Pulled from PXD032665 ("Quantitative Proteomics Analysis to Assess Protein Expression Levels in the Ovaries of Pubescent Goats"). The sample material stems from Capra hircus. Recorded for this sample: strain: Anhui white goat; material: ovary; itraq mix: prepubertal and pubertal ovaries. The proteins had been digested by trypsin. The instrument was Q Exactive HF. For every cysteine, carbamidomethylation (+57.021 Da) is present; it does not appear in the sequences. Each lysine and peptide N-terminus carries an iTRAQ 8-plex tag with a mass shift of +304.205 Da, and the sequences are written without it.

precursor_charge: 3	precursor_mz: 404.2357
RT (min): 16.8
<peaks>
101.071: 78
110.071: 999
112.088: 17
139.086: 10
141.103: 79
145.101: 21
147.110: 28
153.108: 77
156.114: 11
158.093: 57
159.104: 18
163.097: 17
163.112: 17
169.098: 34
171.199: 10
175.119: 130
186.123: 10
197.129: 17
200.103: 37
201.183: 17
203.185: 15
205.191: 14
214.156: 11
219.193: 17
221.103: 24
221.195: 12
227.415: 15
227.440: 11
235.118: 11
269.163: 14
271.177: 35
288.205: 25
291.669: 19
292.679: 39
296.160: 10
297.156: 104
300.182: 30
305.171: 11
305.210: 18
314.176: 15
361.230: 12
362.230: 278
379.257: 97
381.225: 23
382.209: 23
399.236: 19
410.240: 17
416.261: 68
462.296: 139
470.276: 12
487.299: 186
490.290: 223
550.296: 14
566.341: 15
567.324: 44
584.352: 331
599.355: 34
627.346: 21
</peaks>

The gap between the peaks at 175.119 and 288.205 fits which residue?
The two peaks differ by 113.086; this matches leucine or isoleucine (L/I), residue mass 113.084.

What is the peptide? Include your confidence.
  GQHPAQLR 99%

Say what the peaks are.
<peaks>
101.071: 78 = immonium Q
110.071: 999 = immonium H
112.088: 17 = immonium R-NH3
139.086: 10 = ?
141.103: 79 = internal-PA-CO
145.101: 21 = ?
147.110: 28 = ?
153.108: 77 = ?
156.114: 11 = ?
158.093: 57 = y1-NH3
159.104: 18 = ?
163.097: 17 = ?
163.112: 17 = ?
169.098: 34 = internal-PA
171.199: 10 = ?
175.119: 130 = y1
186.123: 10 = ?
197.129: 17 = ?
200.103: 37 = internal-AQ
201.183: 17 = ?
203.185: 15 = ?
205.191: 14 = ?
214.156: 11 = ?
219.193: 17 = ?
221.103: 24 = ?
221.195: 12 = ?
227.415: 15 = ?
227.440: 11 = ?
235.118: 11 = internal-HP
269.163: 14 = ?
271.177: 35 = y2-NH3
288.205: 25 = y2
291.669: 19 = ?
292.679: 39 = y5^2
296.160: 10 = ?
297.156: 104 = internal-PAQ
300.182: 30 = ?
305.171: 11 = b3-H2O^2
305.210: 18 = intact tag
314.176: 15 = b3^2
361.230: 12 = ?
362.230: 278 = b1
379.257: 97 = ?
381.225: 23 = ?
382.209: 23 = ?
399.236: 19 = y3-NH3
410.240: 17 = internal-PAQL
416.261: 68 = y3
462.296: 139 = a2
470.276: 12 = y4-NH3
487.299: 186 = y4
490.290: 223 = b2
550.296: 14 = ?
566.341: 15 = ?
567.324: 44 = y5-NH3
584.352: 331 = y5
599.355: 34 = a3
627.346: 21 = b3
</peaks>

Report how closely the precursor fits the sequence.
Calculated m/z: 404.2368; error: -2.7 ppm.

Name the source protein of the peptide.
Pyrroline-5-carboxylate reductase (A0A8C2QU14), residues 235 to 242 (not unique: other genes encoding it, 1).